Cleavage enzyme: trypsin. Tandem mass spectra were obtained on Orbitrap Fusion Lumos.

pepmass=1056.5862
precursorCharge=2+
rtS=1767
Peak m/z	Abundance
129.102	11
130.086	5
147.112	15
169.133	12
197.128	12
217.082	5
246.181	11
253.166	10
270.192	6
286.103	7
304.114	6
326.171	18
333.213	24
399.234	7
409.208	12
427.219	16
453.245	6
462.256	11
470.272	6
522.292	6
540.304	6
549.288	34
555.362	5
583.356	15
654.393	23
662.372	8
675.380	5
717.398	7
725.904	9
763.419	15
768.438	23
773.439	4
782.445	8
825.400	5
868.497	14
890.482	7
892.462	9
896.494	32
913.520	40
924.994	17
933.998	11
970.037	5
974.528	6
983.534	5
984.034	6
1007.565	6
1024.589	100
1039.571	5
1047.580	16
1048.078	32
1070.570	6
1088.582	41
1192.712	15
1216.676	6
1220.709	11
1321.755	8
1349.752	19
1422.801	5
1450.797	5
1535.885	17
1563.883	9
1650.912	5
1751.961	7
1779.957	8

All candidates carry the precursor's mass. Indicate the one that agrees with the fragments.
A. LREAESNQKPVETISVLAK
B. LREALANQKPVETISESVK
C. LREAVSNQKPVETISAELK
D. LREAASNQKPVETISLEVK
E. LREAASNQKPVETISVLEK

B fits best. Matches (b and y ions) = 5 for A, 30 for B, 6 for C, 7 for D and 5 for E.

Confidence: confident, 99%
Peak identities:
y1: 147.112
y2: 246.181
y3: 333.213
y4: 462.256
y5: 549.288
y6: 662.372
y7: 763.419
y8: 892.462
y10: 1088.582
y11: 1216.676
b2: 270.192
b3: 399.234
b4: 470.272
b5: 583.356
b6: 654.393
b7: 768.438
b8: 896.494
b9: 1024.589
b11: 1220.709
b12: 1349.752
b12²⁺: 675.380
b13: 1450.797
b13²⁺: 725.904
b14: 1563.883
b14²⁺: 782.445
b15: 1650.912
b16: 1779.957
b16²⁺: 890.482
b17²⁺: 933.998
b18²⁺: 983.534
y1-H2O: 129.102
y1-NH3: 130.086
y10-H2O: 1070.570
b2-NH3: 253.166
b4-NH3: 453.245
b9-NH3: 1007.565
b14-H2O²⁺: 773.439
b17-H2O²⁺: 924.994
b18-H2O²⁺: 974.528
a5: 555.362
a8: 868.497
a11: 1192.712
a12: 1321.755
a13: 1422.801
a14: 1535.885
a16: 1751.961
prec-H2O²⁺: 1047.580
prec-NH3²⁺: 1048.078
internal-PV-CO: 169.133
internal-PV: 197.128
internal-SE: 217.082
internal-SES-H2O: 286.103
internal-SES: 304.114
internal-PVE: 326.171
internal-PVET: 427.219
internal-PVETI: 540.304
b18²⁺ 13C: 984.034